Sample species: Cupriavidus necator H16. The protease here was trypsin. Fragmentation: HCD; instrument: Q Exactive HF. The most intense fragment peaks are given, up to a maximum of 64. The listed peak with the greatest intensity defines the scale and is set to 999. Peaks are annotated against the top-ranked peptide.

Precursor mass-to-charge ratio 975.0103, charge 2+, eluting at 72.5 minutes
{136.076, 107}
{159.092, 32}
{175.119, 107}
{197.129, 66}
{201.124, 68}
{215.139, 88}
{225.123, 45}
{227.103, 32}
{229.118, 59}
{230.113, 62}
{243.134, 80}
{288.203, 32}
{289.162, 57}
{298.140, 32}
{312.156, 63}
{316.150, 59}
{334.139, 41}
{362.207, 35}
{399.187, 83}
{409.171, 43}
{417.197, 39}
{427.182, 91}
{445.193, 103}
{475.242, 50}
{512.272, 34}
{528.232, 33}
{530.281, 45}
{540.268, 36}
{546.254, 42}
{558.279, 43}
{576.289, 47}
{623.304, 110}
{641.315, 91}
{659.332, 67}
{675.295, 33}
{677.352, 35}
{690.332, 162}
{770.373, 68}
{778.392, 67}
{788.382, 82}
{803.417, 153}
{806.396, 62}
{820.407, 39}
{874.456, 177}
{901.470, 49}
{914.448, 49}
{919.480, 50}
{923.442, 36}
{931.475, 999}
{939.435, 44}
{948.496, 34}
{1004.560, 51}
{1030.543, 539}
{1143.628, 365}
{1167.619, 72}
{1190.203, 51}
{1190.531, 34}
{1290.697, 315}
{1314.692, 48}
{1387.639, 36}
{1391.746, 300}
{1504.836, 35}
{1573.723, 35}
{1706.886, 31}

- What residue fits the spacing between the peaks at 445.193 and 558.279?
  Delta = 113.086; match: leucine or isoleucine (L/I) (residue mass 113.084).

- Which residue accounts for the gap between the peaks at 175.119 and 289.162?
  gap=114.043; residue=asparagine (N); residue mass=114.043

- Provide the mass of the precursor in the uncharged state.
  By the relation M = (m/z − 1.00728) × 2, M is 1948.006 Da.

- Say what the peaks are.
  immonium W at 159.092, y1 at 175.119, internal-LS at 201.124, a2 at 215.139, b2-H2O at 225.123, internal-DL at 229.118, b2 at 243.134, y2 at 289.162, internal-LSD-H2O at 298.140, b3-H2O at 312.156, internal-LSD at 316.150, internal-LTF at 362.207, a4 at 417.197, b4-H2O at 427.182, b4 at 445.193, y3 at 475.242, a5 at 530.281, b5-H2O at 540.268, b5 at 558.279, y4 at 576.289, b6-H2O at 641.315, y5 at 690.332, b7-H2O at 788.382, y6 at 803.417, b7 at 806.396, y7 at 874.456, b8-H2O at 901.470, y8-NH3 at 914.448, b8 at 919.480, y8 at 931.475, y9 at 1030.543, y10 at 1143.628, y11 at 1290.697, y12 at 1391.746, y13 at 1504.836, y15 at 1706.886

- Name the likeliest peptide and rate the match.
  ELSDLTFLVGAINTWNR
Conf.: secure, 99%

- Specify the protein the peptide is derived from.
  Carboxymuconolactone decarboxylase family protein (H16_B1405, Q0K1D0), residues 119 to 135.